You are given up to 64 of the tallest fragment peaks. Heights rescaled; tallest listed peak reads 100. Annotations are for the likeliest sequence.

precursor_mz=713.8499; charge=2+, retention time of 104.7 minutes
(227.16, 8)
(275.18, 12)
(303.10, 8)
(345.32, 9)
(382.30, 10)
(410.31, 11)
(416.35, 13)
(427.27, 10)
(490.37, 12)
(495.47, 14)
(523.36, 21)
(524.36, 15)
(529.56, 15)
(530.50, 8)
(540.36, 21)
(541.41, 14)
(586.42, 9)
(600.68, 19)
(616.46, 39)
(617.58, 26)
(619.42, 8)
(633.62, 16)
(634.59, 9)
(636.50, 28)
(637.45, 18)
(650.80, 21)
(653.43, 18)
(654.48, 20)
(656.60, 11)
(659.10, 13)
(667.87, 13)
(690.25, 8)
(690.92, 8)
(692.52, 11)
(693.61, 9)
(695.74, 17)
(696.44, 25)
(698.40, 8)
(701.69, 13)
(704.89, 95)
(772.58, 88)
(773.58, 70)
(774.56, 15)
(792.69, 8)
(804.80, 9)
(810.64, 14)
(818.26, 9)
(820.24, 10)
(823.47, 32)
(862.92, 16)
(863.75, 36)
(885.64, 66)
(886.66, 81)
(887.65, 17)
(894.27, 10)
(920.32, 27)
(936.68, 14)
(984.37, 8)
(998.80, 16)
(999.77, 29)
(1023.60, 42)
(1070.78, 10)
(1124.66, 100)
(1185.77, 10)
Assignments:
490.37 y4
823.47 y7
936.68 y8
1023.60 y9
1124.66 y10
303.10 b2
586.42 b5-H2O
275.18 a2
704.89 precursor-H2O 2+
Top candidate: NM[+57.0215]TSLDFAEITK (0.25) or [+57.0215]-NMTSLDFAEITK (0.10)
Observed mass: 1425.685 Da

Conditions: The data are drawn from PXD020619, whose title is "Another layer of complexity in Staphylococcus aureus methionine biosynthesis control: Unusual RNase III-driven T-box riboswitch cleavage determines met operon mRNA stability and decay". The sample under study is from Staphylococcus aureus subsp. aureus str. Newman. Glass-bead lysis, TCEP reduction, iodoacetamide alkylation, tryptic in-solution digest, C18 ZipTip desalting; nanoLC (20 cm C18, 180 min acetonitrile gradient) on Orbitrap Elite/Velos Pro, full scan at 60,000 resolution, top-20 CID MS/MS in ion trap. Sample conditions: strain: Newman; material: cells; medium: chemically defined medium without methionine; treatment: methionine addition after methionine deprivation; dose: 10 mM methionine; time: 240 min after methionine addition; method: Orbitrap Elite, label-free. Digest: trypsin. How were the ions fragmented? By CID. Fragment masses are of low resolution, good to about 0.5 m/z.